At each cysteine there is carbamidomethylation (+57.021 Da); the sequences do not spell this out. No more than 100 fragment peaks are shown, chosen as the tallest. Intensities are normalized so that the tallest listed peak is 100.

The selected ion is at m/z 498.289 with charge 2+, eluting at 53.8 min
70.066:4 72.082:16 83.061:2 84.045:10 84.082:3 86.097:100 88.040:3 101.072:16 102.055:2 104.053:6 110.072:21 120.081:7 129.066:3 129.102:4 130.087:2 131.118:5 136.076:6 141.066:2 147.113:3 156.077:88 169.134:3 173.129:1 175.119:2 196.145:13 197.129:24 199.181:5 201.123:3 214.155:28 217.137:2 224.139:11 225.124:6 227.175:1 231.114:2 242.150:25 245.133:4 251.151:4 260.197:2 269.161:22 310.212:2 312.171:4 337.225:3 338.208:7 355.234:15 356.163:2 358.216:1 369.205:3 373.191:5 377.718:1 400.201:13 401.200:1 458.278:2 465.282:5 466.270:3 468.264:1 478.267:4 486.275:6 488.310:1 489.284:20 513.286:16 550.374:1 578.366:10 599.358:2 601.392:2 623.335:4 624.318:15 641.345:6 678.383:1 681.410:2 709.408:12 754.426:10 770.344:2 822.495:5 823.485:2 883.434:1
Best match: QLLQLMIH
Conf.: near certain
Elemental formula: C45H78N12O11S; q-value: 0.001; Source protein: Chaperone protein HtpG (htpG, Q7N0P4); Position in protein: 15-22; Organism: Photorhabdus laumondii; Termini: one end was not made by the enzyme
Peak assignments:
mz,ion
84.045,Q-NH3 immonium
86.097,L/I immonium
101.072,a1
104.053,M immonium
110.072,H immonium
156.077,y1
199.181,int(LL-CO)
214.155,a2
217.137,int(LM-CO)
224.139,b2-H2O
225.124,b2-NH3
227.175,int(LL)
242.150,b2
245.133,int(LM)
251.151,y2-H2O
269.161,y2
337.225,b3-H2O
338.208,b3-NH3
355.234,b3
358.216,int(LMI)
369.205,y6-NH3²⁺
373.191,int(QLM)
377.718,y6²⁺
400.201,y3
401.200,y3 13C
465.282,b4-H2O
466.270,b4-NH3
486.275,int(LQLM)
489.284,prec-H2O²⁺
513.286,y4
578.366,b5-H2O
624.318,y5-NH3
641.345,y5
709.408,b6-H2O
754.426,y6
822.495,b7-H2O
823.485,b7-H2O 13C

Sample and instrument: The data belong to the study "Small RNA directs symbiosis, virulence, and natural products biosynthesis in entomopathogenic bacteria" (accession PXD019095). The sample material stems from Photorhabdus laumondii. Digested with trypsin. The experiment used Q Exactive as its mass spectrometer.